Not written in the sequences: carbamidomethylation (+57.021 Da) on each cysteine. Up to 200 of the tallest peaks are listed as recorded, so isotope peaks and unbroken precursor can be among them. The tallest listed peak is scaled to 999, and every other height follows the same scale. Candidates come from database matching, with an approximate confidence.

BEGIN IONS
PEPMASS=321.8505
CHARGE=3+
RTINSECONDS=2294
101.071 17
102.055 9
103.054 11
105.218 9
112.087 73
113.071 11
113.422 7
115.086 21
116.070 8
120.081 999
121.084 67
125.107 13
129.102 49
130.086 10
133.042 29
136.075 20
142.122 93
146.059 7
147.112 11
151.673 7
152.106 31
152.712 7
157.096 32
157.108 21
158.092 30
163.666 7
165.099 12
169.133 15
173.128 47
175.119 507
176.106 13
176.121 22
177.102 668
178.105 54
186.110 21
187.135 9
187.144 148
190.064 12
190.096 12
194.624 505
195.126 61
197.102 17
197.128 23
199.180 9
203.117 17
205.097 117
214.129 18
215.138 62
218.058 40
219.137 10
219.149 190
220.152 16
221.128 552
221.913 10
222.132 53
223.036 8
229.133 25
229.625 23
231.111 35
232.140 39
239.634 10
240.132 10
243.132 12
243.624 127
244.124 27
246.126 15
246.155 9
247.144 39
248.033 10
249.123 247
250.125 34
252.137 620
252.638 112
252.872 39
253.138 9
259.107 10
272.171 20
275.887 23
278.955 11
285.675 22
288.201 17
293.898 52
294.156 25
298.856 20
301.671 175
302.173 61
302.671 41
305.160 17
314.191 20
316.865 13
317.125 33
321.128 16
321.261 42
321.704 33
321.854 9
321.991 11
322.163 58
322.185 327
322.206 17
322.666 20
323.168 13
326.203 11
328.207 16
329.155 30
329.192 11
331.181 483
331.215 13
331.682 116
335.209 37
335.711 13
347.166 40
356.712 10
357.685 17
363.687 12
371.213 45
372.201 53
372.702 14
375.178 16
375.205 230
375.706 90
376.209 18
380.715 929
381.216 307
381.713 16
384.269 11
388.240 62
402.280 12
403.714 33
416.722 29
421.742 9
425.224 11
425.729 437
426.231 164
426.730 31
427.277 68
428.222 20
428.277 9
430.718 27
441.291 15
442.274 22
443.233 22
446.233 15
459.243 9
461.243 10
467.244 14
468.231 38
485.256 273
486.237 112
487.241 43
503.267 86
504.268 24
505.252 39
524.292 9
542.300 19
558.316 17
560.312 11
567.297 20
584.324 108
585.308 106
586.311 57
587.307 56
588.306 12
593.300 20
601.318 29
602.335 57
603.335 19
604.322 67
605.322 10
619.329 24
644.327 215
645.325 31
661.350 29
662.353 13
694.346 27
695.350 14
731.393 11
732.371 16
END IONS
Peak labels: 175.119 -> y1; 388.240 -> y3; 194.624 -> y3 2+; 503.267 -> y4; 252.137 -> y4 2+; 602.335 -> y5; 301.671 -> y5 2+; 375.205 -> y6 2+; 425.729 -> y7 2+; 215.138 -> b2; 157.108 -> y1-H2O; 158.092 -> y1-NH3; 314.191 -> y2-NH3; 371.213 -> y3-NH3; 186.110 -> y3-NH3 2+; 485.256 -> y4-H2O; 486.237 -> y4-NH3; 243.624 -> y4-NH3 2+; 585.308 -> y5-NH3; 732.371 -> y6-NH3; 416.722 -> y7-H2O 2+; 197.128 -> b2-H2O; 187.144 -> a2; 214.129 -> internal-GR; 219.149 -> internal-FV-CO; 221.128 -> internal-TF-CO; 231.111 -> internal-TF-H2O; 247.144 -> internal-FV; 249.123 -> internal-TF; 329.155 -> internal-N(deam)GR; 428.222 -> internal-VN(deam)GR; 112.087 -> immonium R-NH3; 120.081 -> immonium F; 121.084 -> immonium F isotope; 176.121 -> y1 isotope; 195.126 -> y3 2+ isotope; 220.152 -> internal-FV-CO isotope; 222.132 -> internal-TF-CO isotope; 244.124 -> y4-NH3 2+ isotope; 250.125 -> internal-TF isotope; 252.638 -> y4 2+ isotope; 253.138 -> y4 2+ 2nd isotope; 302.173 -> y5 2+ isotope; 302.671 -> y5 2+ 2nd isotope; 375.706 -> y6 2+ isotope; 376.209 -> y6 2+ 2nd isotope; 426.231 -> y7 2+ isotope; 426.730 -> y7 2+ 2nd isotope; 487.241 -> y4-NH3 isotope; 504.268 -> y4 isotope; 586.311 -> y5-NH3 isotope; 603.335 -> y5 isotope
Candidate: ITFVN(deam)GRR
Probability: 99%
Close rivals: -
Formula: C42H70N14O12
Calculated monoisotopic mass: 962.5298 Da
Bond coverage: 6 of 7
Protein match: Vitellogenin (AWC38_SpisGene2954, A0A2B4SSW5)
Protein's organism: Stylophora pistillata
Precursor neutral mass: 962.530 Da
Residues whose order the peaks leave open: G6-R7

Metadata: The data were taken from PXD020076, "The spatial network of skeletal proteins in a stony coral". The material is from Stylophora pistillata. Experimental condition: material: skeleton (cleaned skeletal powder); treatment: BS3 cross-linking; extract: EDTA-insoluble skeletal organic matrix. Enzyme used for proteolysis: trypsin. The mass spectrometer used for acquisition was Q Exactive HF.